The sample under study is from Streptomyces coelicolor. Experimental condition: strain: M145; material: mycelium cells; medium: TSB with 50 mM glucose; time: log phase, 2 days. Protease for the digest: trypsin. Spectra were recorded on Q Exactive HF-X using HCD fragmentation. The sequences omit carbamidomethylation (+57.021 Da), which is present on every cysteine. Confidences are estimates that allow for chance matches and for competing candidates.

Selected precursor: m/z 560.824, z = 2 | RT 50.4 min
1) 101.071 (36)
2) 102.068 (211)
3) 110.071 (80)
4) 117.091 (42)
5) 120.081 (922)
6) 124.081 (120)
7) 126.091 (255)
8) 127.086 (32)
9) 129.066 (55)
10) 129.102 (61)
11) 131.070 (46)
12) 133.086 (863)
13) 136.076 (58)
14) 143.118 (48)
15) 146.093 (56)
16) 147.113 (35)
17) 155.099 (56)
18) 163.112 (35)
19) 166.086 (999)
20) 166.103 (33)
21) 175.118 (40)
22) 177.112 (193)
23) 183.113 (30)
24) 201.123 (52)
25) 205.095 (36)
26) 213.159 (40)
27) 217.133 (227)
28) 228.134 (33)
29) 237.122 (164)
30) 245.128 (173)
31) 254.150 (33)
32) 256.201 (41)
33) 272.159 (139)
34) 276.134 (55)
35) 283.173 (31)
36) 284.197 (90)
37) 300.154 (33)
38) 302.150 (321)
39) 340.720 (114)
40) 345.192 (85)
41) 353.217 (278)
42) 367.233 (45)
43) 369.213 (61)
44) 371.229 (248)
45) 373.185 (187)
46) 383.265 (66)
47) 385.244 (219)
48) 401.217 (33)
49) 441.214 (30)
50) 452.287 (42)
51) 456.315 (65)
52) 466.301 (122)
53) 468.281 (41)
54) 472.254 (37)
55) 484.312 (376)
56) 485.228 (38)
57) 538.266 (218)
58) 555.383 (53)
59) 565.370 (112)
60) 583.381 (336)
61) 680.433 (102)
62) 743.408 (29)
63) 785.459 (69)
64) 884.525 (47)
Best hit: VTK[Acetyl]LVPFGAF, 99%
Monoisotopic mass: 1119.6328 Da
Explained intensity: 72%
Cleavages seen: 7 of 9
Protein match: Small ribosomal subunit protein bS1 (rpsA, Q9S2K5)
Organism: Streptomyces coelicolor
Measured neutral mass: 1119.633 Da
Peak labels:
- y1, 166.086
- y2, 237.122
- y4, 441.214
- y5, 538.266
- b2, 201.123
- b3, 371.229
- b4, 484.312
- b5, 583.381
- b6, 680.433
- b6++, 340.720
- b8, 884.525
- y3-H2O, 276.134
- b2-H2O, 183.113
- b3-H2O, 353.217
- b4-H2O, 466.301
- b5-H2O, 565.370
- a4, 456.315
- a5, 555.383
- int GA-CO, 101.071
- int GA, 129.066
- int FG, 205.095
- int LV, 213.159
- int PF-CO, 217.133
- int PF, 245.128
- int TK[Acetyl]-H2O, 254.150
- int K[Acetyl]L-CO, 256.201
- int TK[Acetyl], 272.159
- int K[Acetyl]L, 284.197
- int PFG, 302.150
- int TK[Acetyl]L-H2O, 367.233
- int PFGA, 373.185
- int K[Acetyl]LV, 383.265
- int TK[Acetyl]L, 385.244
- int VPFG, 401.217
- immonium F, 120.081
- immonium K(ac)-NH3, 126.091
- immonium K(ac), 143.118